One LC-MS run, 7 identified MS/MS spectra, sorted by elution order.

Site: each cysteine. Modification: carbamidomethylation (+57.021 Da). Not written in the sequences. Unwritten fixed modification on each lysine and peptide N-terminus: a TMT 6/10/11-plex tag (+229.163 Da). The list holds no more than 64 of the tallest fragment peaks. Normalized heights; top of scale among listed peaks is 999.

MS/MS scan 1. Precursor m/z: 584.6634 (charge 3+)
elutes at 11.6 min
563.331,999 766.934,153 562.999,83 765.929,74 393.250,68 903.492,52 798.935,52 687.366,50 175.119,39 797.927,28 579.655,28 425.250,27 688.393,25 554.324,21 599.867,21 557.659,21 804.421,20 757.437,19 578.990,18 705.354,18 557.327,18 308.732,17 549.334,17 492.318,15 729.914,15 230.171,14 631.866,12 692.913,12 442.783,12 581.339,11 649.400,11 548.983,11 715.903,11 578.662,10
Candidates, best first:
1. M[Oxidation]KDVVNTVSER | 90%
Precursor error: +1.7 ppm | Residues the ladder does not order: K2-D3, V8-E10
Interpreted peaks:
563.331,999 [p-CH4SO+++] 766.934,153 [?] 562.999,83 [?] 765.929,74 [?] 393.250,68 [?] 903.492,52 [y_8+] 798.935,52 [?] 687.366,50 [?] 175.119,39 [y_1+] 797.927,28 [?] 579.655,28 [?] 425.250,27 [b_3++] 688.393,25 [y_10++] 554.324,21 [?] 599.867,21 [?] 557.659,21 [?] 804.421,20 [y_7+] 757.437,19 [?] 578.990,18 [p-NH3+++] 705.354,18 [y_6+] 557.327,18 [?] 308.732,17 [?] 549.334,17 [?] 492.318,15 [?] 729.914,15 [?] 230.171,14 [cleaved tag] 631.866,12 [b_7++] 692.913,12 [?] 442.783,12 [?] 581.339,11 [b_6++] 649.400,11 [?] 548.983,11 [?] 715.903,11 [b_9-H2O++] 578.662,10 [p-H2O+++]

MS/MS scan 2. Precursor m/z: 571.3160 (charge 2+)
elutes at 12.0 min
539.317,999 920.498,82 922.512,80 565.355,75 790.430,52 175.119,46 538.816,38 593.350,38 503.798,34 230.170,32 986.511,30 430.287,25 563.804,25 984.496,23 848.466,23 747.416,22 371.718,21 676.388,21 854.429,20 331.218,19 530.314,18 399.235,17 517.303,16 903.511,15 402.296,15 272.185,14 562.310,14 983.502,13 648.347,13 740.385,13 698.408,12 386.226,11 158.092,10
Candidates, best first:
1. TVYM[Oxidation]NIR | 90%
Precursor error: +0.9 ppm | Residues the ladder does not order: none
Interpreted peaks:
539.317,999 [p-CH4SO++] 920.498,82 [?] 922.512,80 [?] 565.355,75 [a_3+] 790.430,52 [b_5-CH4SO+] 175.119,46 [y_1+] 538.816,38 [?] 593.350,38 [b_3+] 503.798,34 [?] 230.170,32 [cleaved tag] 986.511,30 [?] 430.287,25 [b_2+] 563.804,25 [?] 984.496,23 [?] 848.466,23 [?] 747.416,22 [y_6-CH4SO+] 371.718,21 [?] 676.388,21 [b_4-CH4SO+] 854.429,20 [b_5+] 331.218,19 [b_1+] 530.314,18 [?] 399.235,17 [?] 517.303,16 [?] 903.511,15 [b_6-CH4SO+] 402.296,15 [?] 272.185,14 [?] 562.310,14 [p-H2O++] 983.502,13 [?] 648.347,13 [y_5-CH4SO+] 740.385,13 [b_4+] 698.408,12 [?] 386.226,11 [?] 158.092,10 [y_1-NH3+]

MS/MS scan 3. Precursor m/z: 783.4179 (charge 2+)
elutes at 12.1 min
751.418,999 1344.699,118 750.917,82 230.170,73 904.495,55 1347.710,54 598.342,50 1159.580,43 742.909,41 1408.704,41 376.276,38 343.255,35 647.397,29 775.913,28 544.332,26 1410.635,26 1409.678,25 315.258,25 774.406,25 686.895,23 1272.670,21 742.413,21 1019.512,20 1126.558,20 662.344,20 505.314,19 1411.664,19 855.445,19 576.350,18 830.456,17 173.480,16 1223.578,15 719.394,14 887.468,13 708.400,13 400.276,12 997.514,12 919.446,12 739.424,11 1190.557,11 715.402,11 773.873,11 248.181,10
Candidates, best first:
1. LGM[Oxidation]DQEAAEK | 99%
Precursor error: +2.5 ppm | Residues the ladder does not order: Q5-E6
Interpreted peaks:
751.418,999 [p-CH4SO++] 1344.699,118 [?] 750.917,82 [?] 230.170,73 [cleaved tag] 904.495,55 [y_6+] 1347.710,54 [?] 598.342,50 [b_4-CH4SO+] 1159.580,43 [y_9-CH4SO+] 742.909,41 [?] 1408.704,41 [?] 376.276,38 [y_1+] 343.255,35 [b_1+] 647.397,29 [y_4+] 775.913,28 [?] 544.332,26 [?] 1410.635,26 [?] 1409.678,25 [?] 315.258,25 [a_1+] 774.406,25 [p-H2O++] 686.895,23 [?] 1272.670,21 [?] 742.413,21 [?] 1019.512,20 [y_7+] 1126.558,20 [b_9-CH4SO+] 662.344,20 [b_4+] 505.314,19 [y_2+] 1411.664,19 [?] 855.445,19 [b_6-CH4SO+] 576.350,18 [y_3+] 830.456,17 [?] 173.480,16 [?] 1223.578,15 [y_9+] 719.394,14 [?] 887.468,13 [y_6-NH3+] 708.400,13 [?] 400.276,12 [b_2+] 997.514,12 [b_8-CH4SO+] 919.446,12 [b_6+] 739.424,11 [?] 1190.557,11 [b_9+] 715.402,11 [?] 773.873,11 [?] 248.181,10 [?]

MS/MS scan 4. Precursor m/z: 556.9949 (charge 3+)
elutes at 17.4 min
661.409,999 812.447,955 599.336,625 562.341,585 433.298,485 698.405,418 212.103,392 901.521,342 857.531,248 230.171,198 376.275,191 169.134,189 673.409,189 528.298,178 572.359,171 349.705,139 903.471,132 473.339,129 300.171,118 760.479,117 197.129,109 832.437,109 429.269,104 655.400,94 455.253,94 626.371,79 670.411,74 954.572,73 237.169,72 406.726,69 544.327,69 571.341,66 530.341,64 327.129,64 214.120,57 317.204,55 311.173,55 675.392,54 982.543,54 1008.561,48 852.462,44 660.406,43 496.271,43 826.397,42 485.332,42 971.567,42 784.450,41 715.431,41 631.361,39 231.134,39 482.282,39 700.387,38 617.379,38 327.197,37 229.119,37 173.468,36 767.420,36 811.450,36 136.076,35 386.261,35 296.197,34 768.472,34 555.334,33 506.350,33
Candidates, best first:
1. SPNAVNPVVEGK | 99%
Precursor error: +1.0 ppm | Residues the ladder does not order: P2-N3
Interpreted peaks:
661.409,999 [y_4+] 812.447,955 [b_6+] 599.336,625 [b_4+] 562.341,585 [y_3+] 433.298,485 [y_2+] 698.405,418 [b_5+] 212.103,392 [int. PN] 901.521,342 [?] 857.531,248 [y_6+] 230.171,198 [cleaved tag] 376.275,191 [y_1+] 169.134,189 [int. PV-CO] 673.409,189 [?] 528.298,178 [b_3+] 572.359,171 [?] 349.705,139 [?] 903.471,132 [?] 473.339,129 [?] 300.171,118 [?] 760.479,117 [y_5+] 197.129,109 [int. PV] 832.437,109 [?] 429.269,104 [y_6++] 655.400,94 [?] 455.253,94 [?] 626.371,79 [?] 670.411,74 [a_5+] 954.572,73 [?] 237.169,72 [?] 406.726,69 [?] 544.327,69 [y_3-H2O+] 571.341,66 [y_9++] 530.341,64 [?] 327.129,64 [?] 214.120,57 [int. VN] 317.204,55 [b_1+] 311.173,55 [int. VNP] 675.392,54 [?] 982.543,54 [?] 1008.561,48 [b_8+] 852.462,44 [?] 660.406,43 [?] 496.271,43 [?] 826.397,42 [?] 485.332,42 [?] 971.567,42 [y_7+] 784.450,41 [a_6+] 715.431,41 [?] 631.361,39 [?] 231.134,39 [?] 482.282,39 [?] 700.387,38 [?] 617.379,38 [?] 327.197,37 [?] 229.119,37 [int. VE] 173.468,36 [?] 767.420,36 [?] 811.450,36 [?] 136.076,35 [?] 386.261,35 [a_2+] 296.197,34 [int. PVV] 768.472,34 [?] 555.334,33 [?] 506.350,33 [?]

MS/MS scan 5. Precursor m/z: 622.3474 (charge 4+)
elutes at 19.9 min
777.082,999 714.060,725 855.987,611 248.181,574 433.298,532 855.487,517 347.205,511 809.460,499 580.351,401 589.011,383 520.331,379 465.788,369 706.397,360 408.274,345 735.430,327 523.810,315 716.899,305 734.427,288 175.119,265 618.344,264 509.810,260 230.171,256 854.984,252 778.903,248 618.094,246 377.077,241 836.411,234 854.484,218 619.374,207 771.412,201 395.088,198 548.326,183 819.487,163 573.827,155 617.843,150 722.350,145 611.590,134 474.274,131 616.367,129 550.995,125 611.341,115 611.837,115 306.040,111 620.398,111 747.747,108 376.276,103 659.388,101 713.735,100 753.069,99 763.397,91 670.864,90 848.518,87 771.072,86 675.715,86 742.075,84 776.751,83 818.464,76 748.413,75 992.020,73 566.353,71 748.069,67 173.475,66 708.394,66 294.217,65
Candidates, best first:
1. KLDDSEFKNPYDTAR | 90%
Precursor error: +7.4 ppm | Residues the ladder does not order: L2-D3, S5-E6, F7-K8, P10-Y11
Interpreted peaks:
777.082,999 [?] 714.060,725 [b_12+++] 855.987,611 [?] 248.181,574 [?] 433.298,532 [?] 855.487,517 [?] 347.205,511 [y_3+] 809.460,499 [?] 580.351,401 [?] 589.011,383 [b_9+++] 520.331,379 [?] 465.788,369 [b_4++] 706.397,360 [?] 408.274,345 [b_3++] 735.430,327 [?] 523.810,315 [?] 716.899,305 [?] 734.427,288 [?] 175.119,265 [y_1+] 618.344,264 [p-NH3++++ isotope] 509.810,260 [?] 230.171,256 [cleaved tag] 854.984,252 [?] 778.903,248 [y_11++] 618.094,246 [p-NH3++++] 377.077,241 [?] 836.411,234 [y_12++] 854.484,218 [?] 619.374,207 [int. FKN] 771.412,201 [?] 395.088,198 [?] 548.326,183 [?] 819.487,163 [?] 573.827,155 [b_6++] 617.843,150 [p-H2O++++] 722.350,145 [y_6+] 611.590,134 [?] 474.274,131 [?] 616.367,129 [?] 550.995,125 [b_8+++] 611.341,115 [?] 611.837,115 [?] 306.040,111 [?] 620.398,111 [?] 747.747,108 [b_13+++] 376.276,103 [?] 659.388,101 [?] 713.735,100 [?] 753.069,99 [?] 763.397,91 [?] 670.864,90 [y_9++] 848.518,87 [?] 771.072,86 [?] 675.715,86 [b_11+++] 742.075,84 [?] 776.751,83 [?] 818.464,76 [?] 748.413,75 [?] 992.020,73 [?] 566.353,71 [?] 748.069,67 [?] 173.475,66 [?] 708.394,66 [?] 294.217,65 [b_1++]

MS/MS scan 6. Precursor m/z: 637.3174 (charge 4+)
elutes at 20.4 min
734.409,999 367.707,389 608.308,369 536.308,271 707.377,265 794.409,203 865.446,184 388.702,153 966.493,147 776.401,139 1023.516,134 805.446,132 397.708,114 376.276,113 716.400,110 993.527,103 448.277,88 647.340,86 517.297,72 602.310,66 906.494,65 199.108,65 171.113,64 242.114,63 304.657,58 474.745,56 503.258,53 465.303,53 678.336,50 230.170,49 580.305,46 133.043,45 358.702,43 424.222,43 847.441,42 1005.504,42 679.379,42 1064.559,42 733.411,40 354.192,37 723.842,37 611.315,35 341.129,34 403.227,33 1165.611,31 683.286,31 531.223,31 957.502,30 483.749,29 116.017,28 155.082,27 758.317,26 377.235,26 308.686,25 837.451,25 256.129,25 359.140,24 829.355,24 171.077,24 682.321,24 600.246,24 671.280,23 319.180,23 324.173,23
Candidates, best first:
1. FACVSATGPTCTASTAPTCK | 99%
Precursor error: +1.0 ppm | Residues the ladder does not order: P9-C11
Interpreted peaks:
734.409,999 [y_4+] 367.707,389 [y_4++] 608.308,369 [b_3+] 536.308,271 [y_2+] 707.377,265 [b_4+] 794.409,203 [b_5+] 865.446,184 [b_6+] 388.702,153 [?] 966.493,147 [b_7+] 776.401,139 [b_5-H2O+] 1023.516,134 [b_8+] 805.446,132 [y_5+] 397.708,114 [?] 376.276,113 [y_1+] 716.400,110 [y_4-H2O+] 993.527,103 [y_7+] 448.277,88 [b_2+] 647.340,86 [?] 517.297,72 [?] 602.310,66 [?] 906.494,65 [y_6+] 199.108,65 [int. PT] 171.113,64 [int. PT-CO] 242.114,63 [?] 304.657,58 [?] 474.745,56 [?] 503.258,53 [?] 465.303,53 [?] 678.336,50 [?] 230.170,49 [cleaved tag] 580.305,46 [?] 133.043,45 [imm C(cam)] 358.702,43 [y_4-H2O++] 424.222,43 [?] 847.441,42 [b_6-H2O+] 1005.504,42 [b_8-H2O+] 679.379,42 [a_4+] 1064.559,42 [y_8+] 733.411,40 [?] 354.192,37 [?] 723.842,37 [?] 611.315,35 [?] 341.129,34 [int. PTC-H2O] 403.227,33 [y_5++] 1165.611,31 [y_9+] 683.286,31 [?] 531.223,31 [int. PTCTA] 957.502,30 [?] 483.749,29 [?] 116.017,28 [?] 155.082,27 [int. GP] 758.317,26 [?] 377.235,26 [b_1+] 308.686,25 [?] 837.451,25 [a_6+] 256.129,25 [int. TGP] 359.140,24 [int. PTC] 829.355,24 [?] 171.077,24 [?] 682.321,24 [?] 600.246,24 [?] 671.280,23 [?] 319.180,23 [y_3++] 324.173,23 [?]

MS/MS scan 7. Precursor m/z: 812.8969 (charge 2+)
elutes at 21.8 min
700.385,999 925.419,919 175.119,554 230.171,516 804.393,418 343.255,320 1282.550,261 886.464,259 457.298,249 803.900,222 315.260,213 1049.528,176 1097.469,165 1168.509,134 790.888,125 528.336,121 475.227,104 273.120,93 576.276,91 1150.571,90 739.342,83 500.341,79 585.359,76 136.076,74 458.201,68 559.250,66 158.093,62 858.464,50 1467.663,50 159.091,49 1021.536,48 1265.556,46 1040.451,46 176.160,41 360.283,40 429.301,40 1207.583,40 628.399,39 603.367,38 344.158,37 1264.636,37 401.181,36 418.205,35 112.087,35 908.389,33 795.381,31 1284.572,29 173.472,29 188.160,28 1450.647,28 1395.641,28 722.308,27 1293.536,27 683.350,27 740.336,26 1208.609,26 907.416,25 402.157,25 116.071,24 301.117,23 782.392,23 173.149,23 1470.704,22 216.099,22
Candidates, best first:
1. LNAGDWYTGGADR | 99%
Precursor error: -3.2 ppm | Residues the ladder does not order: G10-D12
Interpreted peaks:
700.385,999 [b_5+] 925.419,919 [y_8+] 175.119,554 [y_1+] 230.171,516 [cleaved tag] 804.393,418 [p-NH3++] 343.255,320 [b_1+] 1282.550,261 [y_12+] 886.464,259 [b_6+] 457.298,249 [b_2+] 803.900,222 [p-H2O++] 315.260,213 [a_1+] 1049.528,176 [b_7+] 1097.469,165 [y_10+] 1168.509,134 [y_11+] 790.888,125 [?] 528.336,121 [b_3+] 475.227,104 [y_5+] 273.120,93 [y_2-NH3+] 576.276,91 [y_6+] 1150.571,90 [b_8+] 739.342,83 [y_7+] 500.341,79 [a_3+] 585.359,76 [b_4+] 136.076,74 [imm Y] 458.201,68 [y_5-NH3+] 559.250,66 [y_6-NH3+] 158.093,62 [y_1-NH3+] 858.464,50 [a_6+] 1467.663,50 [?] 159.091,49 [imm W] 1021.536,48 [a_7+] 1265.556,46 [?] 1040.451,46 [y_9+] 176.160,41 [?] 360.283,40 [?] 429.301,40 [a_2+] 1207.583,40 [?] 628.399,39 [?] 603.367,38 [?] 344.158,37 [y_3-NH3+] 1264.636,37 [?] 401.181,36 [y_4-NH3+] 418.205,35 [y_4+] 112.087,35 [imm R-NH3] 908.389,33 [y_8-NH3+] 795.381,31 [?] 1284.572,29 [?] 173.472,29 [?] 188.160,28 [?] 1450.647,28 [?] 1395.641,28 [?] 722.308,27 [y_7-NH3+] 1293.536,27 [?] 683.350,27 [?] 740.336,26 [?] 1208.609,26 [?] 907.416,25 [y_8-H2O+] 402.157,25 [?] 116.071,24 [?] 301.117,23 [int. GGAD] 782.392,23 [?] 173.149,23 [?] 1470.704,22 [?] 216.099,22 [int. TGG]

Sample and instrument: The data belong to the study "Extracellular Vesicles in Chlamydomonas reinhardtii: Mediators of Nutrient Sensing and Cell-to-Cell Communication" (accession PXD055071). Sample: Chlamydomonas reinhardtii. Sample details: material: extracellular vesicles from culture medium. The digesting enzyme was trypsin. Fragment spectra were generated by HCD and measured on Orbitrap Fusion.